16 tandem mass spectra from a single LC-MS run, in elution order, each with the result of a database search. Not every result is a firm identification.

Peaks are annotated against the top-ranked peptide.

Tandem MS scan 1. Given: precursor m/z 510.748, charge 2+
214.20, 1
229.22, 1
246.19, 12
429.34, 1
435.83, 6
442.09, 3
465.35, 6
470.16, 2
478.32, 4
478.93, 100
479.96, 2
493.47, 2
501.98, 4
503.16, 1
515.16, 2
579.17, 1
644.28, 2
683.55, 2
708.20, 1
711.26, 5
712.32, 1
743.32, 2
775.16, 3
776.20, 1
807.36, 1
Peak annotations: 246.19 [y2 +AR] | 442.09 [b4] | 775.16 [b7 +GM(+15.99)E] | 776.20 [b7 13C]
Likeliest peptide: GRVEGM(+15.99)EAR
Reliability: probable, 90%
Modifications: oxidation on M6

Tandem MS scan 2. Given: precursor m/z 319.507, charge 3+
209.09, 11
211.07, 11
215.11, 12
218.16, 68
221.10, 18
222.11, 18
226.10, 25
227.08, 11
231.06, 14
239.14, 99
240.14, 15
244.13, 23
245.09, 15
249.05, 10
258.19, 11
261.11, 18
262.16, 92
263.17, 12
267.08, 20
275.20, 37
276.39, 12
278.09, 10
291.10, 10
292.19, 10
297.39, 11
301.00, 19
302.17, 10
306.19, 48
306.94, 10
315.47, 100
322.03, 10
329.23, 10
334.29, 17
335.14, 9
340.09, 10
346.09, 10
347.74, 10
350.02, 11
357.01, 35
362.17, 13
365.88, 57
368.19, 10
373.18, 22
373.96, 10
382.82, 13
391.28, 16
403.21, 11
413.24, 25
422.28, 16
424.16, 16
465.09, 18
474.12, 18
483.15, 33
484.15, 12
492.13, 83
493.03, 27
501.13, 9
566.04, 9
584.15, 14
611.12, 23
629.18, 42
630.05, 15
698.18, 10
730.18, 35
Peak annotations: 262.16 [y2 +DK] | 391.28 [y3 +E] | 492.13 [y4 +T] | 629.18 [y5 +H] | 315.47 [y5^2] | 730.18 [y6 +T] | 365.88 [y6^2] | 422.28 [y7^2 +L] | 465.09 [b4] | 209.09 [b2-H2O] | 493.03 [y4 13C] | 630.05 [y5 13C]
Likeliest peptide: ILTHTEDK
Reliability: confident, 99%
Modifications: none

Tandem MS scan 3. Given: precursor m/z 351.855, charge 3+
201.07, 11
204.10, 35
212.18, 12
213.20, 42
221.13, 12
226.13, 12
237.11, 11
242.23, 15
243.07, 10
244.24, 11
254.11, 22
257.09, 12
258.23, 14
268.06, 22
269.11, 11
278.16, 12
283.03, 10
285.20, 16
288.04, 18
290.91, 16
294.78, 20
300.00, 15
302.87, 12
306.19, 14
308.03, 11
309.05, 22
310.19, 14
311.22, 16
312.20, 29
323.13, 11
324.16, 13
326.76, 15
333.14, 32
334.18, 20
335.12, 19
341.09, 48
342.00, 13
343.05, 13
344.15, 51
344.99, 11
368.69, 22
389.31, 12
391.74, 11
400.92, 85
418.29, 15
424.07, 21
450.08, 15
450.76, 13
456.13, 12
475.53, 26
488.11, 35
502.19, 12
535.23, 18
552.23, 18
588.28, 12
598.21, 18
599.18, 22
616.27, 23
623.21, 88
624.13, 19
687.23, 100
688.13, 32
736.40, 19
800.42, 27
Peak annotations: 204.10 [y2 +GK] | 341.09 [y3 +H] | 488.11 [y4 +M(+15.99)] | 616.27 [y5 +Q] | 687.23 [y6 +A] | 344.15 [y6^2] | 800.42 [y7 +L] | 400.92 [y7^2] | 333.14 [y9^3 +PV] | 254.11 [b3 +GPV] | 226.13 [a3] | 688.13 [y6 13C]
Likeliest peptide: GPVLAQM(+15.99)HGK
Reliability: confident, 99%
Modifications: oxidation on M7

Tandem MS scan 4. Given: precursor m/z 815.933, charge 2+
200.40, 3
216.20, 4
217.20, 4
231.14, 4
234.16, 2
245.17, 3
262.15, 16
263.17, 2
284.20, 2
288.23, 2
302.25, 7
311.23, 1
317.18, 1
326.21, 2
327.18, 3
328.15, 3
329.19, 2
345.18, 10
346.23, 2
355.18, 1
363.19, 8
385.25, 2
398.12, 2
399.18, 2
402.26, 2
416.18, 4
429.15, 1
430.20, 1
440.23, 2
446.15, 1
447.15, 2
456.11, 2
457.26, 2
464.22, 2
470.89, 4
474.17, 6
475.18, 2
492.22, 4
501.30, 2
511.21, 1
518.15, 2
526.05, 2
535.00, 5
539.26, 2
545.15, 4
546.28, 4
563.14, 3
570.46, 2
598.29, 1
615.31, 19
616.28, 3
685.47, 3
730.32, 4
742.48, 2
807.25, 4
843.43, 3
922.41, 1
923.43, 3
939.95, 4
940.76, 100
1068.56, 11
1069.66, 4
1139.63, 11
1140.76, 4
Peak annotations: 288.23 [y2 +IR] | 402.26 [y3 +N] | 501.30 [y4 +V] | 615.31 [y5 +N] | 730.32 [y6 +D] | 843.43 [y7 +L] | 940.76 [y8 +P] | 470.89 [y8^2] | 1068.56 [y9 +K] | 1139.63 [y10 +A] | 685.47 [y12^2 +TE] | 742.48 [y13^2 +N] | 262.15 [b2 +FN] | 363.19 [b3 +T] | 492.22 [b4 +E] | 563.14 [b5 +A] | 923.43 [y8-NH3] | 245.17 [b2-NH3] | 345.18 [b3-H2O] | 474.17 [b4-H2O] | 545.15 [b5-H2O] | 616.28 [y5 13C] | 1069.66 [y9 13C] | 1140.76 [y10 13C]
Likeliest peptide: FNTEAKPLDNVNIR
Reliability: confident, 99%
Modifications: none

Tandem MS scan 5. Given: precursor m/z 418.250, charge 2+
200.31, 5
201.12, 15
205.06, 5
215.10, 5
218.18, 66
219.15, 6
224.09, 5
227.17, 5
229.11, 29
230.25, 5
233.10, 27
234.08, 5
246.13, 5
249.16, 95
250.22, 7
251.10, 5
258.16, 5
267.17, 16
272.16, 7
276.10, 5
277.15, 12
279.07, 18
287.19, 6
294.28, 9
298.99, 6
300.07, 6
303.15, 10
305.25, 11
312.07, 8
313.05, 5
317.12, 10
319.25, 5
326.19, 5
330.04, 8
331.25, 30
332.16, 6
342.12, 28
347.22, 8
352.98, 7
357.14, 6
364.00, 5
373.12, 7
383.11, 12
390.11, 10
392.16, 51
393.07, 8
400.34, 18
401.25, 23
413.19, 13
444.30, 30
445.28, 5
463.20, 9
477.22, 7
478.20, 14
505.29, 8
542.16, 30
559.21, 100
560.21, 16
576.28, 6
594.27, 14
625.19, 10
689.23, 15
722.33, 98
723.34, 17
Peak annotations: 218.18 [y2 +AK] | 331.25 [y3 +I] | 444.30 [y4 +L] | 559.21 [y5 +D] | 722.33 [y6 +Y] | 277.15 [b2 +LY] | 392.16 [b3 +D] | 505.29 [b4 +L] | 689.23 [b6 +IA] | 201.12 [y2-NH3] | 249.16 [a2] | 477.22 [a4] | 393.07 [b3 13C] | 445.28 [y4 13C] | 560.21 [y5 13C] | 723.34 [y6 13C]
Likeliest peptide: LYDLIAK
Reliability: confident, 99%
Modifications: none

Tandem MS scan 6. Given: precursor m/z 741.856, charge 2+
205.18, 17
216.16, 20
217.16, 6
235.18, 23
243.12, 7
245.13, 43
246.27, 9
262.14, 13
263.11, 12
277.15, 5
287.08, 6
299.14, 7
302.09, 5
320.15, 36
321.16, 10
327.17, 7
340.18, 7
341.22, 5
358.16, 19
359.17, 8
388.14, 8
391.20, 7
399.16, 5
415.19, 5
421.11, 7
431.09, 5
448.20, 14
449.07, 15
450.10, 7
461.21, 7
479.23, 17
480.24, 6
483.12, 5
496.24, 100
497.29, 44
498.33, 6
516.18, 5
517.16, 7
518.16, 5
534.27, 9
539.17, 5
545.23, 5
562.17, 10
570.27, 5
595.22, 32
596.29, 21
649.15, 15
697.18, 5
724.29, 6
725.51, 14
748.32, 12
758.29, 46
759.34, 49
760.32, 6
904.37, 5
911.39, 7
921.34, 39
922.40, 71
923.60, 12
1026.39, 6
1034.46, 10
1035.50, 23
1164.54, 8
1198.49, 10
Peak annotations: 262.14 [y2 +SR] | 399.16 [y3 +H] | 496.24 [y4 +P] | 595.22 [y5 +V] | 758.29 [y6 +Y] | 921.34 [y7 +Y] | 461.21 [y7^2] | 1034.46 [y8 +L] | 205.18 [b2 +GF] | 320.15 [b3 +D] | 449.07 [b4 +E] | 562.17 [b5 +L] | 725.51 [b6 +Y] | 245.13 [y2-NH3] | 479.23 [y4-NH3] | 904.37 [y7-NH3] | 302.09 [b3-H2O] | 431.09 [b4-H2O] | 421.11 [a4] | 534.27 [a5] | 480.24 [y4-NH3 13C] | 497.29 [y4 13C]
Likeliest peptide: GFDELYYVPHSR
Reliability: confident, 99%
Modifications: none

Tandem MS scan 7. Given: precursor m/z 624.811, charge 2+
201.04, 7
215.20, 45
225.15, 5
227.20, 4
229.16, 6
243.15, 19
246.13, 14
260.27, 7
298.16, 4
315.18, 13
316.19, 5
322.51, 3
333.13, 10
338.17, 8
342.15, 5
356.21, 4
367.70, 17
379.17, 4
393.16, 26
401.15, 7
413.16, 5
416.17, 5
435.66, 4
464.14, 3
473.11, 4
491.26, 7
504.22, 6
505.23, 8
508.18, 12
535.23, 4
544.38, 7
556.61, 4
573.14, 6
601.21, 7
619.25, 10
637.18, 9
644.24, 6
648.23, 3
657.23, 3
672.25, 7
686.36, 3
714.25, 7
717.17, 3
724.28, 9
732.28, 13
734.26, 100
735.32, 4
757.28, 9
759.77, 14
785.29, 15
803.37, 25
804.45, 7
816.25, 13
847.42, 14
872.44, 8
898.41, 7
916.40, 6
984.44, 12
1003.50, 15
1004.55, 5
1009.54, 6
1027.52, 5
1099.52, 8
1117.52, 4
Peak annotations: 260.27 [y2 +LK] | 504.22 [y4 +DE] | 619.25 [y5 +D] | 732.28 [y6 +L] | 803.37 [y7 +A] | 916.40 [y8 +L] | 1003.50 [y9 +S] | 1117.52 [y10 +N] | 246.13 [b2 +MN] | 333.13 [b3 +S] | 243.15 [y2-NH3] | 601.21 [y5-H2O] | 714.25 [y6-H2O] | 785.29 [y7-H2O] | 393.16 [y7-H2O^2] | 898.41 [y8-H2O] | 1099.52 [y10-H2O] | 229.16 [b2-NH3] | 315.18 [b3-H2O] | 804.45 [y7 13C] | 1004.55 [y9 13C]
Likeliest peptide: MNSLALDDELK
Reliability: confident, 99%
Modifications: none

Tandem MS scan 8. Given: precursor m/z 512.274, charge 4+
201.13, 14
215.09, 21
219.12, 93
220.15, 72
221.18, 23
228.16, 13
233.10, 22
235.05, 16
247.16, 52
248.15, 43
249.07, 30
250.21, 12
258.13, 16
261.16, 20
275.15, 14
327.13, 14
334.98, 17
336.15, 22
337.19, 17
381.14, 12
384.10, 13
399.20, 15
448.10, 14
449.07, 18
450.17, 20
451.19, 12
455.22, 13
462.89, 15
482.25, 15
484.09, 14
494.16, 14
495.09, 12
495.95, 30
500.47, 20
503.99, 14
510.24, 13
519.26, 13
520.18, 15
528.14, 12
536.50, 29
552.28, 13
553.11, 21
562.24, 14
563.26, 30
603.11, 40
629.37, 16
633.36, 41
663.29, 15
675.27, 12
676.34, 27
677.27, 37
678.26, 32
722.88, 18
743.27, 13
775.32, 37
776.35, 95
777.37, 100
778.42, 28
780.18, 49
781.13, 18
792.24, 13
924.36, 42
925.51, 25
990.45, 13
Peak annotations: 275.15 [y2 +QK] | 990.45 [y8] | 495.95 [y8^2] | 552.28 [y9^2 +L] | 603.11 [y10^2 +T] | 780.18 [y14^2] | 563.26 [y15^3 +K] | 261.16 [b2 +ME] | 743.27 [b7] | 258.13 [y2-NH3] | 233.10 [a2]
Likeliest peptide: MEVKPSAVTLMADRLEQK
Reliability: confident, 99%
Modifications: none

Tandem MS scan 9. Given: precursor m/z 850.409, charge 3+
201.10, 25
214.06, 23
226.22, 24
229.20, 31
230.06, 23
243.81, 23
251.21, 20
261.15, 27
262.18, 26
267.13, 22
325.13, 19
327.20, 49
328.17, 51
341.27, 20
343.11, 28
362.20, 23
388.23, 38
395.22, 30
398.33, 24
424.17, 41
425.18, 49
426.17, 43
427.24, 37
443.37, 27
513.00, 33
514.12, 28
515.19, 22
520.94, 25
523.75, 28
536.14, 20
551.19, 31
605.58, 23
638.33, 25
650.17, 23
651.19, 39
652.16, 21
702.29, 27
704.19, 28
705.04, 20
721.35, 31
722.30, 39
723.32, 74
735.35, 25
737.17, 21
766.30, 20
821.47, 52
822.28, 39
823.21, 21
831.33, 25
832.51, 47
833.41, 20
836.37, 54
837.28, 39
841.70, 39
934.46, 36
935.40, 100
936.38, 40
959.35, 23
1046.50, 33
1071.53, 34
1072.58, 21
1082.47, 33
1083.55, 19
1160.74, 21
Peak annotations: 388.23 [y4] | 702.29 [y7 +ANE] | 831.33 [y8 +E] | 959.35 [y10 +GA] | 1046.50 [y11 +S] | 523.75 [y11^2] | 551.19 [b6] | 723.32 [b8 +GD] | 362.20 [b8^2] | 836.37 [b9 +L] | 935.40 [b10 +V] | 1082.47 [b11 +F] | 936.38 [b10 13C] | 1083.55 [b11 13C]
Likeliest peptide: LAAHSAGDLVFFC(+57.02)NSGAEANEGAIK
Reliability: probable, 90%
Modifications: carbamidomethylation on C13

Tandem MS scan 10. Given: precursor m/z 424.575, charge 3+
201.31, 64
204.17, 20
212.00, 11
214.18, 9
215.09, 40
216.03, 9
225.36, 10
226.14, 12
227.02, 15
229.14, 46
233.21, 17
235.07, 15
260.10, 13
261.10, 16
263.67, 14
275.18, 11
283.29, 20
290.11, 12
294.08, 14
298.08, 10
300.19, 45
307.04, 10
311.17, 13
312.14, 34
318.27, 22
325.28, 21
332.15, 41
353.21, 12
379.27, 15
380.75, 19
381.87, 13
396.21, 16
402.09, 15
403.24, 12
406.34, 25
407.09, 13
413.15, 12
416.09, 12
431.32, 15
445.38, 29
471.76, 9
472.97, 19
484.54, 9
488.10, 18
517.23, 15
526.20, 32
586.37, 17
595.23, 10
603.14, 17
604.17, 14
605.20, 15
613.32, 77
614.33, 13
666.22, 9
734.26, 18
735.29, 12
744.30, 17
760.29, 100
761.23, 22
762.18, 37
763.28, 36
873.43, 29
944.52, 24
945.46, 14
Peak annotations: 312.14 [y2 +HR] | 526.20 [y4 +TI] | 263.67 [y4^2] | 613.32 [y5 +S] | 760.29 [y6 +F] | 380.75 [y6^2] | 873.43 [y7 +L] | 944.52 [y8 +A] | 472.97 [y8^2] | 215.09 [b2 +VD] | 300.19 [a3] | 614.33 [y5 13C] | 761.23 [y6 13C] | 945.46 [y8 13C]
Likeliest peptide: VDIALFSTIHR
Reliability: confident, 99%
Modifications: none

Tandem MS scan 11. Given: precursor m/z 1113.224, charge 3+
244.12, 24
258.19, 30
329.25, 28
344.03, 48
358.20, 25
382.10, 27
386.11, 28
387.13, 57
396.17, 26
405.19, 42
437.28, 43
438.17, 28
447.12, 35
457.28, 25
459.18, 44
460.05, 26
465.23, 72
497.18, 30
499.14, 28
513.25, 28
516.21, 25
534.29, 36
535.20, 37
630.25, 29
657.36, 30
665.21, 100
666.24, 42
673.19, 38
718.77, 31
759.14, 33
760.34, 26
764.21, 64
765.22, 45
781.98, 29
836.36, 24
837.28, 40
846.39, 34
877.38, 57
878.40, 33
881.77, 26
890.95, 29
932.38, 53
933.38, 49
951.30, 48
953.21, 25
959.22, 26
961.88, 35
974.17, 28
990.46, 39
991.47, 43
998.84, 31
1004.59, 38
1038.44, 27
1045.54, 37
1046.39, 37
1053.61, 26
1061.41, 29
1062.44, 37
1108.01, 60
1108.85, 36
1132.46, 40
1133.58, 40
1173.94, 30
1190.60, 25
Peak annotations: 405.19 [y3 +EEK] | 534.29 [y4 +E] | 665.21 [y5 +M] | 764.21 [y6 +V] | 877.38 [y7 +L] | 1061.41 [y9 +AL] | 1132.46 [y10 +A] | 953.21 [y19^2] | 396.17 [b4] | 846.39 [b8] | 1190.60 [b12] | 516.21 [y4-H2O] | 990.46 [y8 or b10] | 666.24 [y5 13C] | 878.40 [y7 13C]
Likeliest peptide: AKPVFDTSSGTVTAANSSGIADGAAALLVMEEEK
Reliability: probable, 90%
Modifications: none

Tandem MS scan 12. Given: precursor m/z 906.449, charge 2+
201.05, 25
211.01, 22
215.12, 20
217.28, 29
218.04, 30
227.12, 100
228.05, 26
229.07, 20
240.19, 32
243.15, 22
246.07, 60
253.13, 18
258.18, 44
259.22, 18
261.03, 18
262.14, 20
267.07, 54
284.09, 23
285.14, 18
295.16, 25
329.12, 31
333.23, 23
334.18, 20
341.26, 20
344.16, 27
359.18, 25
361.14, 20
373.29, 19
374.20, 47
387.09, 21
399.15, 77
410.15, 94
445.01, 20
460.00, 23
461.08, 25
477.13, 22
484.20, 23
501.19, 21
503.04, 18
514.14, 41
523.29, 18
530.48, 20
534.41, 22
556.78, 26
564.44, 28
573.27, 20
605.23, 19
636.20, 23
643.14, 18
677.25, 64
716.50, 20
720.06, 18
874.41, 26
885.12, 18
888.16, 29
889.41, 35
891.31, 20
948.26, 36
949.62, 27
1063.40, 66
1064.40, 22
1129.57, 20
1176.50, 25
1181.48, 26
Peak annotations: 262.14 [y2 +DK] | 399.15 [y3 +H] | 514.14 [y4 +D] | 677.25 [y5 +Y] | 891.31 [y7 +TI] | 948.26 [y8 +G] | 1063.40 [y9 +D] | 1176.50 [y10 +I] | 720.06 [y12^2 +FD] | 227.12 [b2 +LI] | 374.20 [b3 +F] | 636.20 [b5 +FD] | 1064.40 [y9 13C]
Likeliest peptide: LIFFDIDGTIYDHDK
Reliability: confident, 99%
Modifications: none

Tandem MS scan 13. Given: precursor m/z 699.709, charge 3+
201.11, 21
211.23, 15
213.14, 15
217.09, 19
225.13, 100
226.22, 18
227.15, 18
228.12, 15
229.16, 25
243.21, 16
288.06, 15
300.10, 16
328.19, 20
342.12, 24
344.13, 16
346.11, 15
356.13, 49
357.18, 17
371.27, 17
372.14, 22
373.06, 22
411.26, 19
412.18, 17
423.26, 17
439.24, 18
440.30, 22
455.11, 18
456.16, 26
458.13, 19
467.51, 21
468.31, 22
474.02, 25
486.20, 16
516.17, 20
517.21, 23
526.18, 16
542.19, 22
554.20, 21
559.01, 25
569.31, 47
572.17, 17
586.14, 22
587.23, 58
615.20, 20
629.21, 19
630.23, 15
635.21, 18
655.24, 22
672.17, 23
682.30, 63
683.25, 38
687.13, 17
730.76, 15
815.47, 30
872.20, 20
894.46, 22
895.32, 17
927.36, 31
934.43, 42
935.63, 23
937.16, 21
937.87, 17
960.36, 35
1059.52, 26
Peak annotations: 288.06 [y2 +LR] | 894.46 [y7] | 458.13 [y12^3] | 937.16 [y17^2] | 225.13 [b2 +SH] | 356.13 [b3 +M] | 526.18 [b5 +IG] | 328.19 [a3] | 357.18 [b3 13C]
Likeliest peptide: SHMIGLSLGGLHTMNFLLR
Reliability: probable, 90%
Modifications: none

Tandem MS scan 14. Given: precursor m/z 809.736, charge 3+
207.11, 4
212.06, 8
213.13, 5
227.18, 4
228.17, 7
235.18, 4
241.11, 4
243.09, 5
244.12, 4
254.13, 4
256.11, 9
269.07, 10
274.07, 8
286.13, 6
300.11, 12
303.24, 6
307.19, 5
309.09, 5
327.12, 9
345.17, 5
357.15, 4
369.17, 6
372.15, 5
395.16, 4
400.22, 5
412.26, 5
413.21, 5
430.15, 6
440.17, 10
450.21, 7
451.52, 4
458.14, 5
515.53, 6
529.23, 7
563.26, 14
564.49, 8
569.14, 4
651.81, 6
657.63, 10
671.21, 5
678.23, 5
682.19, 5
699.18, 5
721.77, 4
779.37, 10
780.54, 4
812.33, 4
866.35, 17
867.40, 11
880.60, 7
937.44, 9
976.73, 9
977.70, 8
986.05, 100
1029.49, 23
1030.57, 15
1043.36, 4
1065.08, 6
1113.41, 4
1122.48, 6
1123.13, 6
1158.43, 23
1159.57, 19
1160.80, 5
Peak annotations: 303.24 [y2 +KR] | 450.21 [y3 +F] | 563.26 [y4 +L] | 678.23 [y5 +D] | 779.37 [y6 +T] | 866.35 [y7 +S] | 1029.49 [y8 +Y] | 1158.43 [y9 +E] | 937.44 [y16^2] | 657.63 [y17^3 +P] | 300.11 [b3 +LAD] | 357.15 [b4 +G] | 458.14 [b5 +T] | 1043.36 [b11] | 286.13 [y2-NH3] | 440.17 [b5-H2O] | 430.15 [a5] | 780.54 [y6 13C] | 867.40 [y7 13C] | 1030.57 [y8 13C] | 1159.57 [y9 13C]
Likeliest peptide: LADGTPNGMEGLLEYSTDLFKR
Reliability: confident, 99%
Modifications: none

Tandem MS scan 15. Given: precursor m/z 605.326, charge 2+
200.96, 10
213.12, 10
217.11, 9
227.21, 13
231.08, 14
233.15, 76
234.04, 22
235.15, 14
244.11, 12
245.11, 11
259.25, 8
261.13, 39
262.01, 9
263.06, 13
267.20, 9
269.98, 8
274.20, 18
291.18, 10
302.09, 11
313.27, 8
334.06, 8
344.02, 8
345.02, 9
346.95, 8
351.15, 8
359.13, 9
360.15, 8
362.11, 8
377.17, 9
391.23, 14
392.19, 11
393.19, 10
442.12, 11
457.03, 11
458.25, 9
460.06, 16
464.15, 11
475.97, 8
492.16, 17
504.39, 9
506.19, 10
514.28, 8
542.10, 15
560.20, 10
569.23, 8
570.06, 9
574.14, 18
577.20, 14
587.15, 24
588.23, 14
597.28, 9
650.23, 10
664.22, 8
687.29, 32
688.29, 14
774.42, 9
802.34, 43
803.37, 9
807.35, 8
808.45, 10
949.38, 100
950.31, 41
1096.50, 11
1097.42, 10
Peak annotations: 274.20 [y2 +VR] | 460.06 [y3 +W] | 574.14 [y4 +N] | 687.29 [y5 +I] | 802.34 [y6 +D] | 949.38 [y7 +F] | 1096.50 [y8 +F] | 261.13 [b2 +LF] | 442.12 [y3-H2O] | 233.15 [a2] | 688.29 [y5 13C] | 803.37 [y6 13C] | 950.31 [y7 13C]
Likeliest peptide: LFFDINWVR
Reliability: confident, 99%
Modifications: none

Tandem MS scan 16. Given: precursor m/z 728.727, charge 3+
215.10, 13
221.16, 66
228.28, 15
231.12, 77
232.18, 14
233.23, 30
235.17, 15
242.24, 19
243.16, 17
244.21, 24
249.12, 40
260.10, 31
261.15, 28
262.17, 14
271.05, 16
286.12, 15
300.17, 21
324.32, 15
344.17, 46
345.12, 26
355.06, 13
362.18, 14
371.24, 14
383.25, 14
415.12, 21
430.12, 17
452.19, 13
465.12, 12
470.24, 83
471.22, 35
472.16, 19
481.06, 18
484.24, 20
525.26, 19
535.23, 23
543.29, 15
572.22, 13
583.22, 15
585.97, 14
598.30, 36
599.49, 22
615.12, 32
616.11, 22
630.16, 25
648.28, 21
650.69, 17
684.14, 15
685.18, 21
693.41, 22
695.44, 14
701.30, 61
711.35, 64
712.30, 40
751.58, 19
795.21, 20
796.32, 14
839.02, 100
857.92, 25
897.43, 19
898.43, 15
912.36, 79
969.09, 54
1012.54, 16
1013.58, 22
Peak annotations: 260.10 [y2 +LK] | 470.24 [y4 +PI] | 598.30 [y5 +K] | 711.35 [y6 +L] | 1012.54 [y9 +DSV] | 650.69 [y11^2 +TW] | 751.58 [y13^2 +SD] | 795.21 [y14^2 +S] | 912.36 [y16^2 +FS] | 249.12 [b2 +FT] | 362.18 [b3 +L] | 857.92 [b15^2] | 452.19 [y4-H2O] | 693.41 [y6-H2O] | 231.12 [b2-H2O] | 344.17 [b3-H2O] | 221.16 [a2] | 897.43 [y8 or b16-H2O^2] | 471.22 [y4 13C]
Likeliest peptide: FTLFSSSDTWDSVLKPILK
Reliability: possible, 50%
Close rivals: FTLFSSSDTWDSVLKPLLK [possible, 50%]

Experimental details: Source organism: Bacillus subtilis subsp. subtilis NCIB 3610 = ATCC 6051 = DSM 10. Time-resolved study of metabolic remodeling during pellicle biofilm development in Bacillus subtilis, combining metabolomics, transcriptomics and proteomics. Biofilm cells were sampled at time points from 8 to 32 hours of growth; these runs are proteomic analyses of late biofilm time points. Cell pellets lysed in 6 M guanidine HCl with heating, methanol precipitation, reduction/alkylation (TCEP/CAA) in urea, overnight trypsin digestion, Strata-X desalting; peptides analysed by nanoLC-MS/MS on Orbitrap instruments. Experimental condition: strain: NCIB 3610; material: pellicle biofilm cells; time: 32 h. Digestion enzyme: trypsin. Ion dissociation was performed by HCD. The fragment scans are low resolution (about ±0.5 m/z).